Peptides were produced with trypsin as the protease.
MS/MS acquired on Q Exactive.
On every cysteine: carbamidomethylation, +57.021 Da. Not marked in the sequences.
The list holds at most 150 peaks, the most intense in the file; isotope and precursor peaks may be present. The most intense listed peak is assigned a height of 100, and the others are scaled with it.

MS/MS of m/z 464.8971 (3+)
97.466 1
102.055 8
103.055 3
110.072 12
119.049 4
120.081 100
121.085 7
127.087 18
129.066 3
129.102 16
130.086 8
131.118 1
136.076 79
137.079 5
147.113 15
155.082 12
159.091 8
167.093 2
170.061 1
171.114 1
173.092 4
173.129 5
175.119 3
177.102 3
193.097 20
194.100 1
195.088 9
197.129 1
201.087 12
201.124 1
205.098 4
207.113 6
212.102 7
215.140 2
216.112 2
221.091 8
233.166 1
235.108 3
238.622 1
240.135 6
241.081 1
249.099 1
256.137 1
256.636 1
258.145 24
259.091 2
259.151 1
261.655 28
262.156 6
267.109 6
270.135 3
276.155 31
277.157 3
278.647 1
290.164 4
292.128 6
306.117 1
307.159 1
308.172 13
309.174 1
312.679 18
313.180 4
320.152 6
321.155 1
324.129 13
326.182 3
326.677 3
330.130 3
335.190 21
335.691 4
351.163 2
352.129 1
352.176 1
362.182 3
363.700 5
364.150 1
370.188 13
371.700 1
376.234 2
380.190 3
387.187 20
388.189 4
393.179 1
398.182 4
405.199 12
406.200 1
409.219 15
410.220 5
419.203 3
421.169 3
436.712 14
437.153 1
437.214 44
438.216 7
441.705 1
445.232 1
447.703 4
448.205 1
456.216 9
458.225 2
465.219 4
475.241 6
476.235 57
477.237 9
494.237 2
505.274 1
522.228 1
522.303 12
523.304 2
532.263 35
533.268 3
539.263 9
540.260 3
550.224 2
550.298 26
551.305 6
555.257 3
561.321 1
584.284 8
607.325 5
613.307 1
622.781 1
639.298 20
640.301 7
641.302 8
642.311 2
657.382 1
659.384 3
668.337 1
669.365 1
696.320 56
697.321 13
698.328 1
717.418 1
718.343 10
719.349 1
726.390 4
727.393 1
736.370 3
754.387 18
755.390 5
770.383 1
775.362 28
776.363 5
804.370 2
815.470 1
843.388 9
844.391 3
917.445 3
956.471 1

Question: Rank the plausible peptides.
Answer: LGHEIFGYAEEK [99%]

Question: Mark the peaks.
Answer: 120.081 F immonium, 136.076 Y immonium, 476.235 y(4), 696.320 y(6), 437.214 b(4), 276.155 y(2), 550.298 b(5), 258.145 y(2)-H2O, 387.187 y(3)-H2O, 193.097 int(GY-CO), 639.298 y(5), 754.387 b(7), 129.102 y(1)-H2O, 409.219 a(4), 147.113 y(1), 697.321 y(6) iso1, 308.172 b(3), 324.129 int(GHE), 110.072 H immonium, 405.199 y(3), 201.087 int(AE), 522.303 a(5), 195.088 int(GH), 843.388 y(7), 477.237 y(4) iso1, 130.086 y(1)-NH3, 102.055 E immonium, 221.091 int(GY), 438.216 b(4) iso1, 640.301 y(5) iso1, 121.085 F immonium iso1, 320.152 y(5) 2+, 292.128 int(GYA), 551.305 b(5) iso1, 267.109 int(HE), 207.113 int(YA-CO), 137.079 Y immonium iso1, 410.220 a(4) iso1, 755.390 b(7) iso1, 205.098 int(FG), 726.390 a(7), 290.164 b(3)-H2O, 173.092 int(AE-CO), 388.189 y(3)-H2O iso1, 330.130 int(AEE), 380.190 int(HEI), 421.169 int(GYAE), 235.108 int(YA), 917.445 b(8), 277.157 y(2) iso1, 844.391 y(7) iso1, 177.102 int(FG-CO), 736.370 b(7)-H2O, 362.182 int(HEI-H2O), 419.203 b(4)-H2O, 259.091 int(EE), 167.093 int(GH-CO), 458.225 y(4)-H2O, 523.304 a(5) iso1, 194.100 int(GY-CO) iso1, 364.150 int(YAE), 249.099 int(HE-H2O), 956.471 y(8), 238.622 y(4) 2+, 698.328 y(6) iso2, 406.200 y(3) iso1, 241.081 int(EE-H2O), 309.174 b(3) iso1, 727.393 a(7) iso1, 306.117 int(GHE-H2O), 171.114 b(2)
Probable second peptide in the scan: GPGWGGGWR/2 at m/z 465.22, with 155.082 b(2), 175.119 y(1), 212.102 b(3), 398.182 b(4), 475.241 y(4), 532.263 y(5), 718.343 y(6), 775.362 y(7)